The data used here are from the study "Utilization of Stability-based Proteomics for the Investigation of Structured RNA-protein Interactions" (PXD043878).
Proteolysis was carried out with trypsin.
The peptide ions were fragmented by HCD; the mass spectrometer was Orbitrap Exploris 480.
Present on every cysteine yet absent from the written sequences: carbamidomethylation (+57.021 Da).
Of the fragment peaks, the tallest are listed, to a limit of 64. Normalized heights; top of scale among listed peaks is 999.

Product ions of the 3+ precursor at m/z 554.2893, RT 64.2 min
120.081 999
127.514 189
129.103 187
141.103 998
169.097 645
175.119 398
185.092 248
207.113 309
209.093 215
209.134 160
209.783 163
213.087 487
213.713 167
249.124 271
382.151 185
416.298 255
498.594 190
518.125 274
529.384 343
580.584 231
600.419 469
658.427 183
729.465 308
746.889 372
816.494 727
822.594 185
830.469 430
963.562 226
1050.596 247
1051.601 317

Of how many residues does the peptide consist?
Its length is 15 residues.

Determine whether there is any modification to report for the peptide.
No, none to report.

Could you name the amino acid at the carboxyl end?
Arginine (R)

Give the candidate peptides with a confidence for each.
* PAPDETSFSEALLKR: near certain

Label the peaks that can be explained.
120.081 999 immonium F
127.514 189 n/a
129.103 187 n/a
141.103 998 a2+
169.097 645 b2+
175.119 398 y1+
185.092 248 internal-PD-CO
207.113 309 n/a
209.093 215 n/a
209.134 160 n/a
209.783 163 n/a
213.087 487 internal-PD
213.713 167 n/a
249.124 271 n/a
382.151 185 n/a
416.298 255 y3+
498.594 190 n/a
518.125 274 n/a
529.384 343 y4+
580.584 231 n/a
600.419 469 y5+
658.427 183 n/a
729.465 308 y6+
746.889 372 y13++
816.494 727 y7+
822.594 185 n/a
830.469 430 n/a
963.562 226 y8+
1050.596 247 y9+
1051.601 317 y9+ isotope

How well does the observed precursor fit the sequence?
The m/z should be 554.2895 in theory, so the error is -0.4 ppm.

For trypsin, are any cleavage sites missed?
The sequence shows 1: after K14.

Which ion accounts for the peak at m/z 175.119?
m/z 175.119 is due to y1+, that is, the last residue (R), charge 1+.

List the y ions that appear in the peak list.
y1, y3, y4, y5, y6, y7, y8, y9 and y13.